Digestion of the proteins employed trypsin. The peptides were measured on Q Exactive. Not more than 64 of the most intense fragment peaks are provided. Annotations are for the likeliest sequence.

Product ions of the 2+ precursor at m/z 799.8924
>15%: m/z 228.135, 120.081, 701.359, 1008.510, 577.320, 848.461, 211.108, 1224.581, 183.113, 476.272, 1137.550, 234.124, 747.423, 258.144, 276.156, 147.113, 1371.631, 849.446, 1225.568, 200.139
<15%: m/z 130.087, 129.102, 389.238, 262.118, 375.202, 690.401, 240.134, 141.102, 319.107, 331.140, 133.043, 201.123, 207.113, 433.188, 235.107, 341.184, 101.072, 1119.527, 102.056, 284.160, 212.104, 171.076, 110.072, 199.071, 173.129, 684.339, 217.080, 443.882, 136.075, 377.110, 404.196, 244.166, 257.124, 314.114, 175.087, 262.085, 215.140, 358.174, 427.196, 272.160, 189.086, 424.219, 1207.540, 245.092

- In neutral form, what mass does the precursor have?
  The expression (m/z − 1.00728) × 2 evaluates to 1597.770 Da.

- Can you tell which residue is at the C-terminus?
  Lysine, i.e. K.

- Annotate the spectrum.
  {"y1": 147.113, "y2": 276.156, "y3": 389.238, "y4": 476.272, "y5": 577.320, "y6": 690.401, "y7": 747.423, "y8": 848.461, "y9": 1008.510, "y10": 1137.550, "y11": 1224.581, "y12": 1371.631, "b2": 228.135, "b3": 375.202, "y1-H2O": 129.102, "y1-NH3": 130.087, "y2-H2O": 258.144, "y10-H2O": 1119.527, "y11-NH3": 1207.540, "b2-NH3": 211.108, "b3-NH3": 358.174, "a2": 200.139, "internal TS-H2O": 171.076, "internal SI-CO": 173.129, "internal SI-H2O": 183.113, "internal TS": 189.086, "internal SE-H2O": 199.071, "internal SI": 201.123, "internal FS-CO": 207.113, "internal LT": 215.140, "internal SE": 217.080, "internal NF-CO": 234.124, "internal FS": 235.107, "internal C[Carbamidomethyl]T": 262.085, "internal NF": 262.118, "internal TGL": 272.160, "internal C[Carbamidomethyl]TG": 319.107, "internal SEC[Carbamidomethyl]": 377.110, "imm. E": 102.056, "imm. F": 120.081, "imm. C(cam)": 133.043}

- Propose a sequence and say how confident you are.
  INFSEC[Carbamidomethyl]TGLTSIEK (confidence 99%)

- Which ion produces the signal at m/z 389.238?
  The signal at m/z 389.238 corresponds to y3, namely the last 3 residues (IEK), charge 1+.

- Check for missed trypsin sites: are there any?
  Zero missed sites.